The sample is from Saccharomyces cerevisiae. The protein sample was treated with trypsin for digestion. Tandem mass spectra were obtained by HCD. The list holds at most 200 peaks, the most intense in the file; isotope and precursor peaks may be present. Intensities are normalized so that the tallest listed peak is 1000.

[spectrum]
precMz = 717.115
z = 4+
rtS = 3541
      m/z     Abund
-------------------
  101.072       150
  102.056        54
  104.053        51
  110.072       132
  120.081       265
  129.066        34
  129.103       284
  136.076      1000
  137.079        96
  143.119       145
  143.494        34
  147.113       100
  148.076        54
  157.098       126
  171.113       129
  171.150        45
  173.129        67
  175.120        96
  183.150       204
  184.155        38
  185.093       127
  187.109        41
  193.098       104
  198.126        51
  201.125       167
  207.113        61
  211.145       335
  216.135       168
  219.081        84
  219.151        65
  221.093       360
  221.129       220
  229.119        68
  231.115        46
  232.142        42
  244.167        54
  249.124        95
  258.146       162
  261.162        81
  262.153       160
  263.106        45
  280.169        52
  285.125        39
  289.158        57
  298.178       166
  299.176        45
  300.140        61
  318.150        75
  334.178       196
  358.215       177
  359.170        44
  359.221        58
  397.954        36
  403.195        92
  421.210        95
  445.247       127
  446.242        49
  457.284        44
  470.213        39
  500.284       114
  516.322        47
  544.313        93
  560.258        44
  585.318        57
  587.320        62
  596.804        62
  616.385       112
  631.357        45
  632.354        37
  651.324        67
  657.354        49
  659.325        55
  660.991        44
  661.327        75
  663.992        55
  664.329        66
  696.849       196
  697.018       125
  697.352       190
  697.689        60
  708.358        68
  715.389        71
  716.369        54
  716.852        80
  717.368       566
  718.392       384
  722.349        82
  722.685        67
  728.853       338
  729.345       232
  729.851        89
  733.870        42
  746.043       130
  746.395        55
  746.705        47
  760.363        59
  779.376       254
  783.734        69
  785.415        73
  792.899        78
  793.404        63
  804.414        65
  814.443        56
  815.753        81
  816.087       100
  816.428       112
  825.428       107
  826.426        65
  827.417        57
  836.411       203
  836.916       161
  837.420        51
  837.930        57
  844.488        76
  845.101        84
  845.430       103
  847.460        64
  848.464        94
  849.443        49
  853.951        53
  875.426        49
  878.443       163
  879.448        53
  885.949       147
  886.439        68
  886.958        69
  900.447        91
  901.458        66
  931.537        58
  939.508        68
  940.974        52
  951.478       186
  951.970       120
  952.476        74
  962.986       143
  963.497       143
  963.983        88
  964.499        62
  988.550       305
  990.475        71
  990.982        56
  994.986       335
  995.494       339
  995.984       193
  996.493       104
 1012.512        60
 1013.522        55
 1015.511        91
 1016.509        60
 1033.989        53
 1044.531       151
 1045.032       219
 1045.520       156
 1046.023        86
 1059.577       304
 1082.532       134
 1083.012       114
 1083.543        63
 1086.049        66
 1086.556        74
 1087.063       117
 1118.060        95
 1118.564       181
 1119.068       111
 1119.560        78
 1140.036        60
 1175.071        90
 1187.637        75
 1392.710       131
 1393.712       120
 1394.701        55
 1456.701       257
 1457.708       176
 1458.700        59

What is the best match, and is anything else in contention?
YGISPLFVSMVSKPSEQHVQIM[Oxidation]ESR
Posterior probability: 99%

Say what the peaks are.
immonium Q 101.07 | immonium E 102.06 | immonium M 104.05 | immonium H 110.07 | immonium F 120.08 | immonium Y 136.08 | immonium Y iso1 137.08 | y1 175.12 | a2 193.10 | b2 221.09 | int(GIS) 258.15 | y2 262.15 | int(ISP-H2O) 280.17 | int(ISP) 298.18 | int(VSM-H2O) 300.14 | int(VSM) 318.15 | b3 334.18 | int(PLF) 358.22 | int(PLF) iso1 359.22 | b4 421.21 | int(SPLF) 445.25 | int(PLFV) 457.28 | int(PLFVS) 544.31 | y5-CH4SO 587.32 | y5 651.32 | y12-CH4SO++ 696.85 | y12-CH4SO++ iso1 697.35 | y12++ 728.85 | y6 779.38 | y13++ 792.90 | y13++ iso1 793.40 | y14-CH4SO++ 804.41 | y7-CH4SO 814.44 | y21+++ 815.75 | y21+++ iso1 816.09 | y21+++ iso2 816.43 | y14-H2O++ 827.42 | y14++ 836.41 | y14++ iso1 836.92 | y14++ iso2 837.42 | y15-CH4SO++ 853.95 | y7 878.44 | y7 iso1 879.45 | y15++ 885.95 | y16++ 951.48 | y17-CH4SO++ 962.99 | y17++ 994.99 | y17++ iso1 995.49 | y8 1015.51 | y8 iso1 1016.51 | y19-CH4SO++ 1086.05 | y19-CH4SO++ iso1 1086.56 | y19-CH4SO++ iso2 1087.06 | y19++ 1118.06 | y19++ iso1 1118.56 | y19++ iso2 1119.07 | y12 1456.70 | y12 iso1 1457.71 | y12 iso2 1458.70